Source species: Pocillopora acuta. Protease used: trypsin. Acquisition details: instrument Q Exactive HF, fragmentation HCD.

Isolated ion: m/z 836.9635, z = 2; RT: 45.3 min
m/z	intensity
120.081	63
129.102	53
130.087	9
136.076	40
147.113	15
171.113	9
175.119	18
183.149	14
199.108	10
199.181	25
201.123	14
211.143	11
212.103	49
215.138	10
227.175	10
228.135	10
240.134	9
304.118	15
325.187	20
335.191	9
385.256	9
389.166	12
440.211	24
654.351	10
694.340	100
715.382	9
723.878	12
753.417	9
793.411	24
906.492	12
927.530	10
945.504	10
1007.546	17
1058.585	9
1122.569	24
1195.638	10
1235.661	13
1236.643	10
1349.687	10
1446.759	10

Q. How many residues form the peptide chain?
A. Peptide length = 15 residues.

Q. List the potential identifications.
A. IIPNLDTLVPFDSTK
Chance of being right: 0.99

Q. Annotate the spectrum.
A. y1 147.113, y3 335.191, y6 694.340, y7 793.411, y8 906.492, y9 1007.546, y10 1122.569, y11 1235.661, y12 1349.687, y13 1446.759, y13(2+) 723.878, b2 227.175, y1-18 129.102, y1-17 130.087, a2 199.181, internal IP-28 183.149, internal IP 211.143, internal PN 212.103, internal TL 215.138, internal NL 228.135, internal IPN 325.187, internal PNLD 440.211, Imm-F 120.081

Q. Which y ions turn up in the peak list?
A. y1, y3, y6, y7, y8, y9, y10, y11, y12 and y13.

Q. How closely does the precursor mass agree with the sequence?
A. The m/z calculates to 836.9614, so the error is +2.5 ppm.